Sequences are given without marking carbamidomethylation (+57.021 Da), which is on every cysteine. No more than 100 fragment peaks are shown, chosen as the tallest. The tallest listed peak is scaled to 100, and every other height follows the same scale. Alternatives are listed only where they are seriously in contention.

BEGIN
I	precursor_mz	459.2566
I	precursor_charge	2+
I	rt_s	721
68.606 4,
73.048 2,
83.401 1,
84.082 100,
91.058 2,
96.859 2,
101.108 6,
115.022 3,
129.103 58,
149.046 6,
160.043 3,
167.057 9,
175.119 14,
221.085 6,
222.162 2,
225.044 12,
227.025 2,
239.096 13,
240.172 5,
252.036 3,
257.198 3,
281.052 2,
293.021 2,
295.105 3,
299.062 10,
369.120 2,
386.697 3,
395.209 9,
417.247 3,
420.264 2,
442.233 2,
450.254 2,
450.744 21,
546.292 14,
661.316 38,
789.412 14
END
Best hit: KKDEIER, almost certain
Mods: none; Calculated monoisotopic mass: 916.4978 Da; Precursor error: +0.9 ppm; Explained intensity: 61%; Residues the ladder does not order: I5-E6
Assigned peaks: 84.082 = imm. K-NH3 | 101.108 = a1 | 175.119 = y1 | 240.172 = b2-NH3 | 257.198 = b2 | 386.697 = y6-NH3++ | 395.209 = y6++ | 417.247 = y3 | 450.254 = parent-H2O++ | 450.744 = parent-NH3++ | 546.292 = y4 | 661.316 = y5 | 789.412 = y6

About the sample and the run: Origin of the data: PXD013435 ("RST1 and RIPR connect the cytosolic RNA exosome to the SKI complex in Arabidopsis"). Sample origin: Arabidopsis thaliana. The sample: strain: Col-0; material: flower buds. The digest was prepared with trypsin. The peptides were measured on Q Exactive.